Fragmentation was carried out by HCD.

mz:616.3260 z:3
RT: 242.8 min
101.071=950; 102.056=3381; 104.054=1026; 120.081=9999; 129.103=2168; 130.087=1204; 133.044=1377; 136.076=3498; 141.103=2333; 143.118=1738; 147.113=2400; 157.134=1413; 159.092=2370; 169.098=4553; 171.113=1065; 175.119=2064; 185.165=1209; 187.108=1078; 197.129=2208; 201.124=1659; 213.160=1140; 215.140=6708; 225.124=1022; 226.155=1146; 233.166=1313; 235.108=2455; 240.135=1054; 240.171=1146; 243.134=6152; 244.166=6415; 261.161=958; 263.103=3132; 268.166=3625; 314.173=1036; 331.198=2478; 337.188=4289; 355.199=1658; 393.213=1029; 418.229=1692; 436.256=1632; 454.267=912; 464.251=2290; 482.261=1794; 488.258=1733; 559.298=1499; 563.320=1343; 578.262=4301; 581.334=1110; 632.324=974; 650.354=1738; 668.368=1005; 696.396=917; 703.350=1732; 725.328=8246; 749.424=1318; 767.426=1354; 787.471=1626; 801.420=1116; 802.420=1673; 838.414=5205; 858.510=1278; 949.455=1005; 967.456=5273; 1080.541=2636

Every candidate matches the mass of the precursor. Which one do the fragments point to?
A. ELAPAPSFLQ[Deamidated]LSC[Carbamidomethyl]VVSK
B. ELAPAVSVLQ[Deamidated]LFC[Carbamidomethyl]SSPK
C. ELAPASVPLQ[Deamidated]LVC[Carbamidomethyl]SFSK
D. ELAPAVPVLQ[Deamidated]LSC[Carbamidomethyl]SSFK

Choice B (ELAPAVSVLQ[Deamidated]LFC[Carbamidomethyl]SSPK). The counts of b and y ions that match are 4 for A, 15 for B, 5 for C and 5 for D.

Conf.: high
Peak labels:
- 102.056: a_1
- 120.081: immonium F
- 129.103: y_1-H2O
- 130.087: y_1-NH3
- 133.044: immonium C(cam)
- 141.103: int AP-CO
- 143.118: int AV-CO
- 147.113: y_1
- 169.098: int AP
- 171.113: int AV
- 185.165: int VL-CO
- 187.108: int VS
- 213.160: int VL
- 215.140: a_2
- 225.124: b_2-H2O
- 226.155: y_2-H2O
- 233.166: int LF-CO
- 240.135: int APA
- 243.134: b_2
- 244.166: y_2
- 261.161: int LF
- 268.166: int PAV
- 314.173: b_3
- 331.198: y_3
- 355.199: int PAVS
- 393.213: b_4-H2O
- 418.229: y_4
- 454.267: a_5
- 464.251: b_5-H2O
- 482.261: b_5
- 563.320: b_6-H2O
- 578.262: y_5
- 581.334: b_6
- 650.354: b_7-H2O
- 668.368: b_7
- 725.328: y_6
- 749.424: b_8-H2O
- 767.426: b_8
- 838.414: y_7
- 949.455: y_8-H2O
- 967.456: y_8
- 1080.541: y_9